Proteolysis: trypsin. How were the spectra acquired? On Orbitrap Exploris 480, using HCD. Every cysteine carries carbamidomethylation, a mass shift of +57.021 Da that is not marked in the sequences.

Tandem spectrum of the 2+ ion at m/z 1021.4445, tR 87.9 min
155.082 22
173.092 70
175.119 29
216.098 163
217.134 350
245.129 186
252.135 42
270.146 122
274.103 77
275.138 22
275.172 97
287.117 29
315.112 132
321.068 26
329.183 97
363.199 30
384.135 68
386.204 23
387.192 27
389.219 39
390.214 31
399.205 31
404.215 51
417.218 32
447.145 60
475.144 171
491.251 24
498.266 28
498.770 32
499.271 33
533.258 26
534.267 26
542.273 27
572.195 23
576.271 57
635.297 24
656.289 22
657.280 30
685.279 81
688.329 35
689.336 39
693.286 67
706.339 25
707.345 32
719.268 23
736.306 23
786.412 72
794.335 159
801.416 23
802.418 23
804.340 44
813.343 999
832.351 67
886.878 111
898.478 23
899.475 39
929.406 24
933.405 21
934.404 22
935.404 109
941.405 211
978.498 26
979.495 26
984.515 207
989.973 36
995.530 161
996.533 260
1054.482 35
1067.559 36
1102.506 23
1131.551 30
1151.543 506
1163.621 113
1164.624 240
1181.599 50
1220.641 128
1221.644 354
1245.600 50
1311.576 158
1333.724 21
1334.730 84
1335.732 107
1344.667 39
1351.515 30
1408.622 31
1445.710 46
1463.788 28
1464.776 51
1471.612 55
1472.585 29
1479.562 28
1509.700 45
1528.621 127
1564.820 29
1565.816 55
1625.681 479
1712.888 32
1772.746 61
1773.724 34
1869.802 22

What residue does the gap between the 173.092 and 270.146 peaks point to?
The two peaks differ by 97.054; this matches proline (P), residue mass 97.053.

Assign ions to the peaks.
155.082 b2-H2O, 173.092 b2, 217.134 int PF-CO, 245.129 int PF, 252.135 b3-H2O, 270.146 b3, 275.172 y3, 315.112 int PGC, 321.068 int CC, 386.204 y4-H2O, 387.192 y4-NH3, 389.219 a4, 399.205 b4-H2O, 404.215 y4, 417.218 b4, 475.144 int PGCC, 533.258 y5, 572.195 int PGCCP, 576.271 y10++, 656.289 y11++, 685.279 int PGCCPI, 693.286 y6, 719.268 int PFPGCC, 736.306 y12++, 794.335 y7, 804.340 y14-H2O++, 813.343 y14++, 886.878 y15++, 935.404 y16++, 941.405 y8, 1054.482 y9, 1151.543 y10, 1311.576 y11, 1471.612 y12, 1528.621 y13, 1625.681 y14, 1772.746 y15, 1869.802 y16

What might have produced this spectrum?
{"TAPFPGCCPIFTCEEGAK": "99%"}
Looks chimeric with: SQIFTEIGPAPPGPANVSTR [z=2] - 175.119 y1, 216.098 b2, 329.183 b3, 363.199 y3, 706.339 b6, 898.478 y9, 995.530 y10, 1163.621 y12, 1220.641 y13, 1333.724 y14